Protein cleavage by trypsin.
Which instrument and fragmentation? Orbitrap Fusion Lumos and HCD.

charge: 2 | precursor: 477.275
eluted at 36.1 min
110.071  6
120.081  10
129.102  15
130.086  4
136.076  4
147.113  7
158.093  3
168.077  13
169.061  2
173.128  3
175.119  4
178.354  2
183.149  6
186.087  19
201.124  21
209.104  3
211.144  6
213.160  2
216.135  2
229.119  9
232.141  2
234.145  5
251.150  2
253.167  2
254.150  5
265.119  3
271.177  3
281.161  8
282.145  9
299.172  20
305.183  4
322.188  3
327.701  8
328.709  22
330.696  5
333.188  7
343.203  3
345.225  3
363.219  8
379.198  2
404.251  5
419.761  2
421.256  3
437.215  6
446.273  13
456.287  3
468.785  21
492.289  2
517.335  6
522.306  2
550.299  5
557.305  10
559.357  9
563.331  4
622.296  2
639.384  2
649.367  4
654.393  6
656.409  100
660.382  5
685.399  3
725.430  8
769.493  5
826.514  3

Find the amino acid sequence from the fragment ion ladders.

Precursor m/z = 477.275, charge = 2+, neutral mass = 952.535 Da.

y ladder, read from the C-terminal end, beginning with water plus a proton (19.018):
y1 147.113: +128.095 = K
y2 234.145: +87.032 = S
y3 305.183: +71.038 = A
y4 404.251: +99.068 = V
y5 517.335: +113.084 = L/I
y6 654.393: +137.058 = H
y7 725.430: +71.037 = A
Taking the last y ion from MH+ leaves 228.11 = a gap consistent with D + L/I, or E + V, or M + P

Reading the b ions from the N-terminus, with a proton (1.007) as the start:
b2 229.119: +228.112 = a gap consistent with D + L/I, or E + V, or M + P
b4 437.215: +208.096 = a gap consistent with A + H
b5 550.299: +113.084 = L/I
b6 649.367: +99.068 = V
Taking water and the last b ion from MH+ leaves 286.17 = a gap, not read here

Partial sequence: {228.112}AHLVASK. Leu and Ile weigh the same, so both are written L.

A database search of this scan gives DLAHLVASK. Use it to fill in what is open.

The gap of 228.112 is DL, calculated 228.111.
Peptide mass: 952.534 Da (calculated).

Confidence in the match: secure
Fragment assignments: 110.071 (Imm-H), 129.102 (y(1)-H2O), 130.086 (y(1)-NH3), 147.113 (y(1)), 201.124 (a(2)), 216.135 (y(2)-H2O), 229.119 (b(2)), 234.145 (y(2)), 282.145 (b(3)-H2O), 305.183 (y(3)), 322.188 (int. LAH), 327.701 (y(6) 2+), 363.219 (y(7) 2+), 404.251 (y(4)), 419.761 (y(8) 2+), 421.256 (int. AHLV), 437.215 (b(4)), 517.335 (y(5)), 522.306 (a(5)), 550.299 (b(5)), 649.367 (b(6)), 654.393 (y(6)), 725.430 (y(7))